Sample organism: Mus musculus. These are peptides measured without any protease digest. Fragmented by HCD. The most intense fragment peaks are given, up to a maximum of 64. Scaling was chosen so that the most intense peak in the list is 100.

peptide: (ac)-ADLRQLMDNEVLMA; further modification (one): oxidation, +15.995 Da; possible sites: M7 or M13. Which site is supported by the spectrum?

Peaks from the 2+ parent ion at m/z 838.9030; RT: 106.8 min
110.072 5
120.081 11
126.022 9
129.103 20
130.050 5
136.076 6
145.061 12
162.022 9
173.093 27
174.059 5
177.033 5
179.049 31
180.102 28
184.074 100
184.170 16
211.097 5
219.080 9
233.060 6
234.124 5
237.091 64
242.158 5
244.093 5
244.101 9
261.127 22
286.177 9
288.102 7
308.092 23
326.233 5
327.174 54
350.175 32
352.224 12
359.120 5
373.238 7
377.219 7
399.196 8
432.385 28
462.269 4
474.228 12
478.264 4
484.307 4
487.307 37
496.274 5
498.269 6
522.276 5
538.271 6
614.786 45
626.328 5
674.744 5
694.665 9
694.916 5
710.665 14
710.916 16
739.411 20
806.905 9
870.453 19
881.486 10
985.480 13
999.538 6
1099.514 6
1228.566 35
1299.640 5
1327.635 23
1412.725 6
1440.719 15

The modification is assigned to M13: (ac)-ADLRQLMDNEVLM(ox)A. Ion evidence (y2 at 237.091, b10(2+) at 614.786 and b10 at 1228.566) fits M13, not M7.

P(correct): 99%
Peak identities: y2 (237.091) | y3 (350.175) | b4 (498.269) | b5 (626.328) | b6 (739.411) | b7 (870.453) | b8 (985.480) | b9 (1099.514) | b10 (1228.566) | b10(2+) (614.786) | b11 (1327.635) | b12 (1440.719) | y2-CH4SO (173.093) | y2-H2O (219.080) | y3-CH4SO (286.177) | a11 (1299.640) | a12 (1412.725) | prec-CH4SO(2+) (806.905) | internal-DNE (359.120)